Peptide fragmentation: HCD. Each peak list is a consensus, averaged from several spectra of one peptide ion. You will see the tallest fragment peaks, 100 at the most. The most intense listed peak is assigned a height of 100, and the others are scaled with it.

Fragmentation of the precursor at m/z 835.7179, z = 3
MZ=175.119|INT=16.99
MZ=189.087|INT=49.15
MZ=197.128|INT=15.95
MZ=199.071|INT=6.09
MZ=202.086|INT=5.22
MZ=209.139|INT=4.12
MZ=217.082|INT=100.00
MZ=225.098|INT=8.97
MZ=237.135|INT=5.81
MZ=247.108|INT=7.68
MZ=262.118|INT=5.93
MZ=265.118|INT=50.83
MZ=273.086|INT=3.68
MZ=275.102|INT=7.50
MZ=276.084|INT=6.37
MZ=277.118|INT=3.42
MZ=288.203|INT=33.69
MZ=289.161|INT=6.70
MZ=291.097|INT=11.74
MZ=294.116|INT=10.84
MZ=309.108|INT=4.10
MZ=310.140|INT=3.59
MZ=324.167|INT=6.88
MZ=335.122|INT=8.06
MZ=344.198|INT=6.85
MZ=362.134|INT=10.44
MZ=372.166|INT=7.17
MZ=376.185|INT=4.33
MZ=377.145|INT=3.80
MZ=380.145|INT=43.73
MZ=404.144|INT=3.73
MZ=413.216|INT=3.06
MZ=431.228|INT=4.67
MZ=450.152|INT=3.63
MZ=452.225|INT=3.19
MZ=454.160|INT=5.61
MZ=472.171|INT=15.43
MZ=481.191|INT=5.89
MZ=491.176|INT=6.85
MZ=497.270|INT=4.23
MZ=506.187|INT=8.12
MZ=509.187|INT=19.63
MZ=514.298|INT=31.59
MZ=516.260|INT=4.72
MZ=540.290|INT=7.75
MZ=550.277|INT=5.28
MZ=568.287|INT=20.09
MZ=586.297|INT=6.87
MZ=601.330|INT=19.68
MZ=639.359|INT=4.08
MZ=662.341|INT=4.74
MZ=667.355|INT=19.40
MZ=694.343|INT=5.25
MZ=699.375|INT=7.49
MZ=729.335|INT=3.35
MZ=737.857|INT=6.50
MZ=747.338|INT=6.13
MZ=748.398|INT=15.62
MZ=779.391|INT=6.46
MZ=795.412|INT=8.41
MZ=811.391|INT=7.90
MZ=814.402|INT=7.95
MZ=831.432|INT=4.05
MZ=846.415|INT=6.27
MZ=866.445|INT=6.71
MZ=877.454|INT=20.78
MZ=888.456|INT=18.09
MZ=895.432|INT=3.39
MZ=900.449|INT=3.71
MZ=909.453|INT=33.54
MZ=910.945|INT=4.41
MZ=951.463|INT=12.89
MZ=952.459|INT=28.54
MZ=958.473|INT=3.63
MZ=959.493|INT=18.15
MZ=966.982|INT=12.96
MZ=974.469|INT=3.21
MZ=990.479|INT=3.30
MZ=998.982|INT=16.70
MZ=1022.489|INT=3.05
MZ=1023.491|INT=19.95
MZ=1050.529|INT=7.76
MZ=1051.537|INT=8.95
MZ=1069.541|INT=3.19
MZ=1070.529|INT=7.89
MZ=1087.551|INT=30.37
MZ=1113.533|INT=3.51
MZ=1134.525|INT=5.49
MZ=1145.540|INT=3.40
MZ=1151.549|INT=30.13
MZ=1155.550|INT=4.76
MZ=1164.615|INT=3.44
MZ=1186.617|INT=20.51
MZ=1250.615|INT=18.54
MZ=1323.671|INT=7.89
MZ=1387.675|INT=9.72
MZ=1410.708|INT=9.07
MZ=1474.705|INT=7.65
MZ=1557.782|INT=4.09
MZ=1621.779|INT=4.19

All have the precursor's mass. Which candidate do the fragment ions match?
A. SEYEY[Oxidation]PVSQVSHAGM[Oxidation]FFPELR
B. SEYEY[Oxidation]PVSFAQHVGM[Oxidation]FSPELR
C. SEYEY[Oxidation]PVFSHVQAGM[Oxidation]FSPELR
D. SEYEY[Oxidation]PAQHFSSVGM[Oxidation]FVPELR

C: SEYEY[Oxidation]PVFSHVQAGM[Oxidation]FSPELR.

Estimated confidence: 0.99
Fragment matches:
175.119: y1
288.203: y2
514.298: y4
601.330: y5
748.398: y6
895.432: y7
952.459: y8
1023.491: y9
1151.549: y10
1250.615: y11
1387.675: y12
694.343: y12++
1474.705: y13
737.857: y13++
1621.779: y14
811.391: y14++
909.453: y16++
998.982: y17++
217.082: b2
380.145: b3
509.187: b4
497.270: y4-NH3
831.432: y7-CH4SO
888.456: y8-CH4SO
959.493: y9-CH4SO
1087.551: y10-CH4SO
1134.525: y10-NH3
1186.617: y11-CH4SO
1323.671: y12-CH4SO
662.341: y12-CH4SO++
1410.708: y13-CH4SO
1557.782: y14-CH4SO
779.391: y14-CH4SO++
877.454: y16-CH4SO++
900.449: y16-H2O++
966.982: y17-CH4SO++
199.071: b2-H2O
362.134: b3-H2O
491.176: b4-H2O
189.087: a2
481.191: a4
197.128: PV internal
209.139: HV-CO internal
225.098: SH internal
237.135: HV internal
277.118: Y[Oxidation]P internal
291.097: EY[Oxidation]-H2O internal
309.108: EY[Oxidation] internal
324.167: SHV internal
344.198: PVF internal
372.166: FSH internal
376.185: Y[Oxidation]PV internal
431.228: PVFS internal
452.225: SHVQ internal
454.160: YEY[Oxidation]-H2O internal
472.171: YEY[Oxidation] internal
568.287: PVFSH internal
667.355: PVFSHV internal